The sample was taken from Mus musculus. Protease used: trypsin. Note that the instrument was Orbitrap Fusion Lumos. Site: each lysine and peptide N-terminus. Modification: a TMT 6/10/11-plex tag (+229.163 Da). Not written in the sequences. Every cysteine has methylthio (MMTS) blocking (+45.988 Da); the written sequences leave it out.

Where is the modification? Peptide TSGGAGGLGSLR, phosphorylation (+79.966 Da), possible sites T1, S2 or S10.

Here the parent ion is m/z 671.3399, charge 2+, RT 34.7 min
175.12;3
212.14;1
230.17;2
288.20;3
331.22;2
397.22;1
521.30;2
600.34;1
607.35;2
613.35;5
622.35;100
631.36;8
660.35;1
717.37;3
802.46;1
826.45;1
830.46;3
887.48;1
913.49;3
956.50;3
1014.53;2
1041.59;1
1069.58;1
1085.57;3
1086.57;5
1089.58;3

TSGGAGGLGS[+79.9663]LR, modified at S10. Supporting ion data: b7 at 717.37, b8 at 830.46 and b9 at 887.48. Fit: S10, not S2. On the basis of b1 at 331.22, b7 at 717.37 and b8 at 830.46, the site that fits is S10, not T1.

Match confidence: very strong, 99%
Fragment matches: 622.35 -> precursor-H3PO4++ | 717.37 -> b7 | 913.49 -> y11-H3PO4 | 830.46 -> b8 | 175.12 -> y1 | 956.50 -> b10-H3PO4 | 288.20 -> y2 | 230.17 -> intact tag | 331.22 -> b1 | 1069.58 -> b11-H3PO4 | 826.45 -> y10-H3PO4 | 802.46 -> a8 | 887.48 -> b9 | 660.35 -> b6